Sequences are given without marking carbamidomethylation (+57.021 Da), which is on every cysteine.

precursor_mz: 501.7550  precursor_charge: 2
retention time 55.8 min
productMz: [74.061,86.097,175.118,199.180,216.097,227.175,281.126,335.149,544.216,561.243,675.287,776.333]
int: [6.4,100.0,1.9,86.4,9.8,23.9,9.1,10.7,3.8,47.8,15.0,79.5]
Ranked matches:
1) LITNPECR [99%]
Modified residues: only the fixed ones
Monoisotopic mass: 1001.4964 Da
Precursor mass error: -1.0 ppm
Bond coverage: 5 of 7
Protein: Ribonucleoside-diphosphate reductase subunit beta (nrdB, Q88NN0)
Residues: 171-178
Taxon: Pseudomonas putida
Precursor neutral mass: 1001.495 Da
Stretches of unproven order: P5-E6
Assignments:
  175.118 y1
  335.149 y2
  561.243 y4
  281.126 y4²⁺
  675.287 y5
  776.333 y6
  227.175 b2
  544.216 y4-NH3
  199.180 a2
  216.097 internal TN
  74.061 imm T
  86.097 imm L/I

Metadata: Source organism: Pseudomonas putida KT2440. Digestion: trypsin. Instrument = LTQ Orbitrap XL.